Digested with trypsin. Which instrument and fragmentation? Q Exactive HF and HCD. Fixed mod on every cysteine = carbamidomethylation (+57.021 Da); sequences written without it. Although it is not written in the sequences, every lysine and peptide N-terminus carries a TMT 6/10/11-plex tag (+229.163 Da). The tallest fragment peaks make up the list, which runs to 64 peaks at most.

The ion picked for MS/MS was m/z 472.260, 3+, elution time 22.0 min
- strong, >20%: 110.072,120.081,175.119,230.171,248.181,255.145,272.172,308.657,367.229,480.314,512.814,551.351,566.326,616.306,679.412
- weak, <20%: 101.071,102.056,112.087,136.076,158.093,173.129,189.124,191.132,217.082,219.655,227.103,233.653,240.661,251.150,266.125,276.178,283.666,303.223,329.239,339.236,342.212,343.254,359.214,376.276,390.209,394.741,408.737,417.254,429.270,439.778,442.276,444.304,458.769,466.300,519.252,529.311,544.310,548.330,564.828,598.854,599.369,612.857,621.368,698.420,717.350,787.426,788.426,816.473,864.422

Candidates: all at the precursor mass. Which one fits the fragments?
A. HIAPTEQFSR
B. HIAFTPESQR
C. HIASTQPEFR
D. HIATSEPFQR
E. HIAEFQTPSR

B, sequence HIAFTPESQR.

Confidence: 99%
Annotation: 101.07 is immonium Q; 102.06 is immonium E; 110.07 is immonium H; 112.09 is immonium R-NH3; 120.08 is immonium F; 158.09 is y1-NH3; 175.12 is y1; 217.08 is int(ES); 227.10 is int(PE); 230.17 is intact tag; 240.66 is b2++; 276.18 is b3++; 308.66 is y5++; 339.24 is a1; 367.23 is b1; 390.21 is y3; 480.31 is b2; 519.25 is y4; 551.35 is b3; 616.31 is y5; 698.42 is b4; 717.35 is y6; 864.42 is y7